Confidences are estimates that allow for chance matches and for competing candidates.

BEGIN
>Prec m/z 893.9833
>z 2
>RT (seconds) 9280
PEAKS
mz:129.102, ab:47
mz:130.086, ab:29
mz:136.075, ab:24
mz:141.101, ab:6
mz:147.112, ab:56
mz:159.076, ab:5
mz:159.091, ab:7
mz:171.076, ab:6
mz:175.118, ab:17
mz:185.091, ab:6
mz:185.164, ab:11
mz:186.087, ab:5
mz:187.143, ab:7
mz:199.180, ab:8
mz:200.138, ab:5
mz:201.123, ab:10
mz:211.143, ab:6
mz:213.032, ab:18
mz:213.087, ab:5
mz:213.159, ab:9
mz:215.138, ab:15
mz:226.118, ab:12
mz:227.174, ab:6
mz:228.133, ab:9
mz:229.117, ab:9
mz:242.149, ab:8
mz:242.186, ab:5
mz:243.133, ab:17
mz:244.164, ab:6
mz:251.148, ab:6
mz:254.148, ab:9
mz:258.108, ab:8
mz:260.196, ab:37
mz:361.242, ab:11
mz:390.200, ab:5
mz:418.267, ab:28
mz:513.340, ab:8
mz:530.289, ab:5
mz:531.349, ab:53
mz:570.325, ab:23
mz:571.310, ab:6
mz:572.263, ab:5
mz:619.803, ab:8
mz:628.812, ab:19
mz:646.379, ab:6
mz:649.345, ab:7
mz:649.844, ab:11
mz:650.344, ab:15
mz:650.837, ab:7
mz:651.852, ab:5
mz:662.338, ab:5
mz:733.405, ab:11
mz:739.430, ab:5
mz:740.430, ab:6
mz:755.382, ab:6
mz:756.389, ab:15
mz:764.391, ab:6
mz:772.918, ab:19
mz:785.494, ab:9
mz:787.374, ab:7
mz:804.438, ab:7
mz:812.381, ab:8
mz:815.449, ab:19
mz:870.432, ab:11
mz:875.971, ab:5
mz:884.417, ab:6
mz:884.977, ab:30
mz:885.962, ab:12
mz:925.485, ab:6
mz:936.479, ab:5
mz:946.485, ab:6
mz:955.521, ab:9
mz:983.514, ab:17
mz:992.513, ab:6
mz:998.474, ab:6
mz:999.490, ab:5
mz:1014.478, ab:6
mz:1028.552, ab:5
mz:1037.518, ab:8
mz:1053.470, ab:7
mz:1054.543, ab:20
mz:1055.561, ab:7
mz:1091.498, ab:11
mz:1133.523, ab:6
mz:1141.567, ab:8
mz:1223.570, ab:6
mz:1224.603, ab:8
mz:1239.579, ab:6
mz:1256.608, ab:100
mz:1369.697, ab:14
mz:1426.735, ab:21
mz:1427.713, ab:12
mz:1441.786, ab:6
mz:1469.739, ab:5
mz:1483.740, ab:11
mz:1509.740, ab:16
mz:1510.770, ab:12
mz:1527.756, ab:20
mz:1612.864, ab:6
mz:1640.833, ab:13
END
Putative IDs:
- LEIERDNLASDLGTLK (near certain)
Calculated mass: 1785.9472 Da; Error: +2.7 ppm; Share of listed intensity explained: 60%; Cleavages seen: 12 of 15; From protein: Glial fibrillary acidic protein (gfap, Q58EE9); Protein positions: 149-164; Measured neutral mass: 1785.952 Da; Residues whose order the peaks leave open: L1-E2, I3-E4, R5-D6
Fragment ions: 129.102 is y1-H2O, 130.086 is y1-NH3, 147.112 is y1, 159.076 is internal-AS, 200.138 is internal-NL-CO, 201.123 is internal-DL-CO, 215.138 is a2, 228.133 is internal-NL, 229.117 is internal-DL, 242.186 is y2-H2O, 243.133 is b2, 260.196 is y2, 361.242 is y3, 418.267 is y4, 513.340 is y5-H2O, 531.349 is y5, 619.803 is b11-H2O++, 628.812 is b11++, 646.379 is y6, 651.852 is y12++, 733.405 is y7, 755.382 is b14-H2O++, 756.389 is b6, 764.391 is b14++, 772.918 is y14++, 804.438 is y8, 870.432 is b7, 884.977 is prec-H2O++, 955.521 is a8, 983.514 is b8, 1037.518 is b9-NH3, 1054.543 is b9, 1141.567 is b10, 1239.579 is b11-NH3, 1256.608 is b11, 1369.697 is b12, 1426.735 is b13, 1509.740 is b14-H2O, 1527.756 is b14, 1640.833 is b15

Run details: The specimen is from Danio rerio. Sample details: material: whole brain homogenate. The protein sample was treated with trypsin for digestion. The instrument used was Q Exactive.